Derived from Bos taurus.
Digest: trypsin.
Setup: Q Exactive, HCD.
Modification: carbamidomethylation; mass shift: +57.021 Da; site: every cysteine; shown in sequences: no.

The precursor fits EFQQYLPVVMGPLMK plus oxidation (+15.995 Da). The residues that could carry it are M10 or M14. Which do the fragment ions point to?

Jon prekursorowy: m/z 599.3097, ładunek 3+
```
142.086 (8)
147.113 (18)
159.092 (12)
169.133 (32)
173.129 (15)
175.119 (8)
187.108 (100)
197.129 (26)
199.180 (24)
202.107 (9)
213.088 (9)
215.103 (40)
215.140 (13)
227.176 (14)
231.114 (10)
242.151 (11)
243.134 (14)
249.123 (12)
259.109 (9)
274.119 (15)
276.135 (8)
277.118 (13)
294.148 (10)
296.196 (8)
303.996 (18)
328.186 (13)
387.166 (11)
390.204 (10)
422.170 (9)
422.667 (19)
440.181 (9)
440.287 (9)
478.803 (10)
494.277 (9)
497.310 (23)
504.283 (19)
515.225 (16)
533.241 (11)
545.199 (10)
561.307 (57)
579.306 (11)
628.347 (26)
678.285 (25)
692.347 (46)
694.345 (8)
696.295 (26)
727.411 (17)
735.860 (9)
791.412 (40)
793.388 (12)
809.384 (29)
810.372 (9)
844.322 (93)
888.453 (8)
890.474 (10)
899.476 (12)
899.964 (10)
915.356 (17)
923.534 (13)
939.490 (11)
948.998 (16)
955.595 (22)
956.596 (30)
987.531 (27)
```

The modification resides on M14; written in full, EFQQYLPVVMGPLM(ox)K. Ion(s) y2 at 294.148, y4 at 504.283 and y5 at 561.307: match for M14, no match for M10.

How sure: high
Identified fragments: 147.113 y1 | 294.148 y2 | 504.283 y4 | 561.307 y5 | 692.347 y6 | 791.412 y7 | 890.474 y8 | 987.531 y9 | 494.277 y9^2+ | 277.118 b2 | 533.241 b4 | 696.295 b5 | 809.384 b6 | 276.135 y2-H2O | 390.204 y3-NH3 | 440.287 y4-CH4SO | 497.310 y5-CH4SO | 628.347 y6-CH4SO | 923.534 y9-CH4SO | 259.109 b2-H2O | 387.166 b3-H2O | 515.225 b4-H2O | 678.285 b5-H2O | 249.123 a2 | 296.196 internal PVV